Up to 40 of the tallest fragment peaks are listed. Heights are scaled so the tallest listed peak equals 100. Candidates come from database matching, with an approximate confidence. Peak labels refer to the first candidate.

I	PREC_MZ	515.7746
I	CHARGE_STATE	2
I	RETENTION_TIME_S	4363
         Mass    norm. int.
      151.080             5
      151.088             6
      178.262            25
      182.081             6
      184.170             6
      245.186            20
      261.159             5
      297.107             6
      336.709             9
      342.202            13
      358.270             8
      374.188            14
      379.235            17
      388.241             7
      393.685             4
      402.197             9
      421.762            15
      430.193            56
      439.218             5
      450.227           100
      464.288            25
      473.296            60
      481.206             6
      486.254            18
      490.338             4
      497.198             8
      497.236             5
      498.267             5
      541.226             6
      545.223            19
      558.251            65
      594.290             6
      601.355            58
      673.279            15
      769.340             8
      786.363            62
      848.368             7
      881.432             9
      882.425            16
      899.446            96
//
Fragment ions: y2 +LL (245.186), y3 +L (358.270), y4 +D (473.296), y5 +Q (601.355), b4 (430.193), b5 +Q (558.251), b6 +D (673.279), b7 +L (786.363), b8 +L (899.446), b5-NH3 (541.226), b7-NH3 (769.340), b8-H2O (881.432), b8-NH3 (882.425), a4 (402.197), internal-DLL (342.202)
Leading candidate: SENVQDLLL (confidence 0.99)
Modifications: none | Monoisotopic mass: 1029.5342 Da | Error: +0.4 ppm | Intensity explained: 60% | Backbone bonds with an ion: 5 of 8 | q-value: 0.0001

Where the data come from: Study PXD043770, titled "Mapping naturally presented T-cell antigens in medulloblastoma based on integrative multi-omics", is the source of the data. Biological source: Homo sapiens. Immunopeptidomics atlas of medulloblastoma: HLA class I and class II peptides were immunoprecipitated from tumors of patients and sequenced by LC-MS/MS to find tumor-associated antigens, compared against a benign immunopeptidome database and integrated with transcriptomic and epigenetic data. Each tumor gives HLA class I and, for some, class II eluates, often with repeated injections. Conditions of this sample: material: brain tumor tissue; clinical group: medulloblastoma; extract: HLA class I immunoprecipitation (W6/32). Proteolytic digestion was not part of the sample preparation. The fragmentation method was CID, and the measurements were made on Orbitrap Fusion Lumos.